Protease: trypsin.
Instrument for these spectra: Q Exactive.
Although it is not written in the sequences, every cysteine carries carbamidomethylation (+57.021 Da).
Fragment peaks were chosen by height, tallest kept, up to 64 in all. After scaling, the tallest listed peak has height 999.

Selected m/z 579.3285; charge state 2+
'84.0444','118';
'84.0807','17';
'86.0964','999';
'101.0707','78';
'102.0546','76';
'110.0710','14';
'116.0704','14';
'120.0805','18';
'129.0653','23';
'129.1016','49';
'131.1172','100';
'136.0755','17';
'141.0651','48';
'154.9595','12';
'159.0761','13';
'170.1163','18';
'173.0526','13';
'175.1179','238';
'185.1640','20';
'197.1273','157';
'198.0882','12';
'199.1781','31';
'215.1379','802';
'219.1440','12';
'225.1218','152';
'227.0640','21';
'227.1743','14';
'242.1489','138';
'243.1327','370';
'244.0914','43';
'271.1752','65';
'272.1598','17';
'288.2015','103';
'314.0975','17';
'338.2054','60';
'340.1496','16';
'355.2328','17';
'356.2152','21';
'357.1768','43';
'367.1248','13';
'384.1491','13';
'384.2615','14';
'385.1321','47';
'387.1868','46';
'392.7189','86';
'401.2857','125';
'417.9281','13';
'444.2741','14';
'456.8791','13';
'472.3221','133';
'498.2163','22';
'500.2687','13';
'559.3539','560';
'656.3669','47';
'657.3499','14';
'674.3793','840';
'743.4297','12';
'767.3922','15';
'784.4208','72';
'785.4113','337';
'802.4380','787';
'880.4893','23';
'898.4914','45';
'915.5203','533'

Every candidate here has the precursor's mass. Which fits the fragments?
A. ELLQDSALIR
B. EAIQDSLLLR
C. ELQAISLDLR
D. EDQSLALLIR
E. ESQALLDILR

ELLQDSALIR, listed as A. b and y ions matched to peaks: 10 for A, 3 for B, 4 for C, 3 for D and 3 for E.

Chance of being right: 99%
Fragment ions: 175.1179 [y1]; 288.2015 [y2]; 401.2857 [y3]; 472.3221 [y4]; 559.3539 [y5]; 674.3793 [y6]; 802.4380 [y7]; 915.5203 [y8]; 243.1327 [b2]; 356.2152 [b3]; 271.1752 [y2-NH3]; 384.2615 [y3-NH3]; 656.3669 [y6-H2O]; 657.3499 [y6-NH3]; 784.4208 [y7-H2O]; 785.4113 [y7-NH3]; 392.7189 [y7-H2O++]; 898.4914 [y8-NH3]; 225.1218 [b2-H2O]; 338.2054 [b3-H2O]; 102.0546 [a1]; 215.1379 [a2]; 141.0651 [SA-H2O internal]; 159.0761 [SA internal]; 199.1781 [LL-CO internal]; 227.1743 [LL internal]; 242.1489 [LQ internal]; 244.0914 [QD internal]; 272.1598 [SAL internal]; 355.2328 [LLQ internal]; 357.1768 [LQD internal]; 387.1868 [DSAL internal]; 84.0444 [imm. E-H2O]; 86.0964 [imm. L/I]; 101.0707 [imm. Q]